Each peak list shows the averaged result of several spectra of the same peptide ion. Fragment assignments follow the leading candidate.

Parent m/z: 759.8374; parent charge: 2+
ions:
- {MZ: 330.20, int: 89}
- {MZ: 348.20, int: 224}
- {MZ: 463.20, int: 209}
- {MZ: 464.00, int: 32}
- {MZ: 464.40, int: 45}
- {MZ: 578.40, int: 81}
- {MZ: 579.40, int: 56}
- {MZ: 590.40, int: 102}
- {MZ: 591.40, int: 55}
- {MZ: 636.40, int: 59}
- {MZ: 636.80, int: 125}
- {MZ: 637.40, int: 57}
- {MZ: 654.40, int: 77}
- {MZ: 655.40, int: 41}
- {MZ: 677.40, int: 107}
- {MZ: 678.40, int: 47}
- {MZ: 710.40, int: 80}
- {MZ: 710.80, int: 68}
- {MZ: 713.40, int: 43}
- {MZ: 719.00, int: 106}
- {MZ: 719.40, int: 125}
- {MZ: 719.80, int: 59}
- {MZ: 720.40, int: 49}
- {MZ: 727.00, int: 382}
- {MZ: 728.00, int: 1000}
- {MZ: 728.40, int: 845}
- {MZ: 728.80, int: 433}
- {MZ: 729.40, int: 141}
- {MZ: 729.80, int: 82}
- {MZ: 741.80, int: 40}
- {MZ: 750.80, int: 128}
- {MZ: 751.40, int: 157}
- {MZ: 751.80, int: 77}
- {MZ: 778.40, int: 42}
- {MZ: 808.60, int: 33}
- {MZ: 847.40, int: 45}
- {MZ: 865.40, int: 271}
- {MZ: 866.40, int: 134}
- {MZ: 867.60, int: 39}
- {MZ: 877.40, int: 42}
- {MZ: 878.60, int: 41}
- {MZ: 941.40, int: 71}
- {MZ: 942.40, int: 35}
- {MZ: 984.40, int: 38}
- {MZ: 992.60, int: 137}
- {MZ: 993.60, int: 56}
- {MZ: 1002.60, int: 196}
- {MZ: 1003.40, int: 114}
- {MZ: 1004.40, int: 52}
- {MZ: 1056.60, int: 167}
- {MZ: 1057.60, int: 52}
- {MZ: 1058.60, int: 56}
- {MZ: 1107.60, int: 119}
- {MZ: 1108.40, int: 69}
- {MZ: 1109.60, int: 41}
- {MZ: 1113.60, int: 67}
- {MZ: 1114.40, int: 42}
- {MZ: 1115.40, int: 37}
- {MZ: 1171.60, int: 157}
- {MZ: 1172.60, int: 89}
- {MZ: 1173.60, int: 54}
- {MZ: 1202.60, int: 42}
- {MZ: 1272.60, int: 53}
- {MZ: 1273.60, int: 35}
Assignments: 330.20 -> y4-H2O or y7-H2O(2+), 348.20 -> y4, 463.20 -> y5, 578.40 -> y6, 636.40 -> b6-H2O, 636.80 -> y13(2+), 654.40 -> b6, 655.40 -> b6+i, 677.40 -> y7, 678.40 -> y7+i, 710.40 -> y14(2+), 750.80 -> p-H2O(2+), 808.60 -> y8, 847.40 -> y9-H2O, 865.40 -> y9, 866.40 -> y9+i, 941.40 -> b9, 942.40 -> b9+i, 984.40 -> y10-H2O, 1002.60 -> y10, 1003.40 -> y10+i, 1056.60 -> b10, 1057.60 -> b10+i, 1113.60 -> y11-NH3, 1114.40 -> y11-NH3+i, 1171.60 -> b11, 1172.60 -> b11+i, 1272.60 -> y13, 1273.60 -> y13+i
Peptide matches:
#1 VM(+15.99)AAQHGMVDDGSGK: 99%
Modified residues: oxidation on M2
Elemental formula: C60H99N19O23S2
Calculated mass: 1517.6603 Da
Bonds covered: 9 of 14

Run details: Taxon: Danio rerio. Peptide fragmentation: CID. The fragment scans are low resolution (about ±0.5 m/z).